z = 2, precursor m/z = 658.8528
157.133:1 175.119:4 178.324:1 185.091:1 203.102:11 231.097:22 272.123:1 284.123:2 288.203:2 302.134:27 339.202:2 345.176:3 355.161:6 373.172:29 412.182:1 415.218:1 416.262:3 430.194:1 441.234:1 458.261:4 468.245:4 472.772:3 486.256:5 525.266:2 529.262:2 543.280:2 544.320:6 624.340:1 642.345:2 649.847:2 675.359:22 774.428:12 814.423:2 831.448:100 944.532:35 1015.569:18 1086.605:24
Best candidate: TEAAIGVMQQIR (0.99)
Modified residues: none | Formula: C55H97N17O18S | Monoisotopic mass: 1315.6918 Da | Explained intensity: 97% | Backbone bonds with an ion: 10 of 11 | Order not shown by the fragments: T1-E2
Ion assignments: 175.119 is y1, 288.203 is y2, 416.262 is y3, 544.320 is y4, 675.359 is y5, 774.428 is y6, 831.448 is y7, 944.532 is y8, 472.772 is y8 2+, 1015.569 is y9, 1086.605 is y10, 231.097 is b2, 302.134 is b3, 373.172 is b4, 486.256 is b5, 543.280 is b6, 642.345 is b7, 814.423 is y7-NH3, 284.123 is b3-H2O, 355.161 is b4-H2O, 468.245 is b5-H2O, 525.266 is b6-H2O, 624.340 is b7-H2O, 203.102 is a2, 345.176 is a4, 458.261 is a5, 649.847 is precursor-H2O 2+, 272.123 is int EAA

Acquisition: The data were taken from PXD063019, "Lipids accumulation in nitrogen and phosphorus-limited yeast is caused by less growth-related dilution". Organisms in this study: Yarrowia lipolytica and Rhodotorula toruloides. Sample details: strain: IFO0880; material: cells; method: label-free data-dependent acquisition, Orbitrap Fusion Lumos. Digestion protease: trypsin. Fragmented using HCD.